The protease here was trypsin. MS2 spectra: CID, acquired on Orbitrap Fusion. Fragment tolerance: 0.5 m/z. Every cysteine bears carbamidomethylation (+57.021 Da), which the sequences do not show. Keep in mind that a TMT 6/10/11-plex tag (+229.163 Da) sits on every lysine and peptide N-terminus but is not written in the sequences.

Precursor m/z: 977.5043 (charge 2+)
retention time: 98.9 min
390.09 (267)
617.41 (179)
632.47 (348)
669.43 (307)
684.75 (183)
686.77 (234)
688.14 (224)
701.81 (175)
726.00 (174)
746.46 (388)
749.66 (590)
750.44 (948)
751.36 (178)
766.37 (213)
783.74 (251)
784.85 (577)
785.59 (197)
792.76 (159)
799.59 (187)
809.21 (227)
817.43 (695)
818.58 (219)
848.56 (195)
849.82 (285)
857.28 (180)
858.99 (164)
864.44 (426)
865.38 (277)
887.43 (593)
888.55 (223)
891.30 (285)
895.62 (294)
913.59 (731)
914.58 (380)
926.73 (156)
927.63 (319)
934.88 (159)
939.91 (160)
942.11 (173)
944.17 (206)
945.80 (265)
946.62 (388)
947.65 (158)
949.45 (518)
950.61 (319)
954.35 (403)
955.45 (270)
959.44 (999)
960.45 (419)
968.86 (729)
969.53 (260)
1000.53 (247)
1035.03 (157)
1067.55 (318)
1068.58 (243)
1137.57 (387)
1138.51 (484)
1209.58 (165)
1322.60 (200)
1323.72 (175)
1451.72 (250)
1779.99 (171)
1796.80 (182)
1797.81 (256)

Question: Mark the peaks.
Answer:
| m/z | ion |
|---|---|
| 617.41 | y5 |
| 887.43 | y8 |
| 1000.53 | y9 |
| 1137.57 | y10 |
| 1322.60 | y12 |
| 1451.72 | y13 |
| 390.09 | b1 |
| 632.47 | b3 |
| 746.46 | b4 |
| 817.43 | b5 |
| 954.35 | b6 |
| 1067.55 | b7 |
| 1138.51 | b8 |
| 669.43 | b10²⁺ |
| 726.00 | b11²⁺ |
| 1779.99 | b14 |
| 968.86 | precursor-H2O²⁺ |
| 818.58 | b5 M+1 |
| 888.55 | y8 M+1 |
| 955.45 | b6 M+1 |
| 1068.58 | b7 M+1 |
| 1323.72 | y12 M+1 |

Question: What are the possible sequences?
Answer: CLENAHLAQALEAER
Match confidence: confident
Runners-up: none

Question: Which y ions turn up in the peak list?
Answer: y5, y8, y9, y10, y12 and y13.

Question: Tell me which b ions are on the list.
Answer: b1, b3, b4, b5, b6, b7, b8, b10, b11 and b14.

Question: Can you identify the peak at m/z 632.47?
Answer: m/z 632.47 = b3; the first 3 residues (CLE), charge 1+.

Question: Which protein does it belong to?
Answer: Myosin phosphatase Rho-interacting protein (MPRIP, Q6WCQ1), residues 831 to 845.